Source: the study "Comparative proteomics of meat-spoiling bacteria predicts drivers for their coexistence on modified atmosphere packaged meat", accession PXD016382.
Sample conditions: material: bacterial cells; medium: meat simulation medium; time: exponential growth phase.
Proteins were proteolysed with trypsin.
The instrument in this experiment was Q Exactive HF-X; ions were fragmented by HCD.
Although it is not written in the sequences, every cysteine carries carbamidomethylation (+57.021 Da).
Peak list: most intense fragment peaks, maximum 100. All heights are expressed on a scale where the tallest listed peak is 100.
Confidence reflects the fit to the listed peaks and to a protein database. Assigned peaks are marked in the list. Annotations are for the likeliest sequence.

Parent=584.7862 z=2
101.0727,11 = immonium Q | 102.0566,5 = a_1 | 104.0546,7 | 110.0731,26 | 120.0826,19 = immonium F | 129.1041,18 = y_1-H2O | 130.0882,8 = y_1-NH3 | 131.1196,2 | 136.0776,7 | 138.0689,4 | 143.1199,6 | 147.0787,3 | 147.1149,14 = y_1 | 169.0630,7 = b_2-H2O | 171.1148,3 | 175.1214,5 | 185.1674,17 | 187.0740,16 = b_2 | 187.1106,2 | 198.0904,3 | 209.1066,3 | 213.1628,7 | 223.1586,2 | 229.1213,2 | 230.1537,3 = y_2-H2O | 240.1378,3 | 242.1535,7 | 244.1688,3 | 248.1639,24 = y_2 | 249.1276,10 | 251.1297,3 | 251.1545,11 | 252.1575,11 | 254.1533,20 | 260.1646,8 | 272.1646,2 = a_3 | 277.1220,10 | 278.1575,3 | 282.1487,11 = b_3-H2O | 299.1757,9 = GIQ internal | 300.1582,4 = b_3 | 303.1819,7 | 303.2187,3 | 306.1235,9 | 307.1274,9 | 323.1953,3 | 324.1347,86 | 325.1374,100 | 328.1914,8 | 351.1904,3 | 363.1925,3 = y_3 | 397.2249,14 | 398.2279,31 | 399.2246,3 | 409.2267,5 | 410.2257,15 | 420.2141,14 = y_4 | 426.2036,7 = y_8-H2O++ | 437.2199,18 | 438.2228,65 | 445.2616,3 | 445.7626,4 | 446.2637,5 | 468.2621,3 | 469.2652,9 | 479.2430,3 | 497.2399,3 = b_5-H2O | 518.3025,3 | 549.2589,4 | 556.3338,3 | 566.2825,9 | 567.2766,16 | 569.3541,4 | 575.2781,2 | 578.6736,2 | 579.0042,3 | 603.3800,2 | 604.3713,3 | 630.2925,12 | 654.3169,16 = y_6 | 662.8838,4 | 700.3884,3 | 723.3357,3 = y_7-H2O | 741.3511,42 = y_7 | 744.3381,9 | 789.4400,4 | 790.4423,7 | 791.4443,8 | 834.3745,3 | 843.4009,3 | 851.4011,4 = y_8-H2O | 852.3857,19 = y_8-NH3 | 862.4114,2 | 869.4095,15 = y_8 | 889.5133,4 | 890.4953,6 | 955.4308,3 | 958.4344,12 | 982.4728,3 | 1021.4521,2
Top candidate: EGIQSSFGDTK (99%)
PTMs: none
Molecular formula: C49H77N13O20
Precursor mass error: +14.6 ppm
Share of listed intensity explained: 28%
Bond coverage: 8 of 10
Neutral mass: 1167.558 Da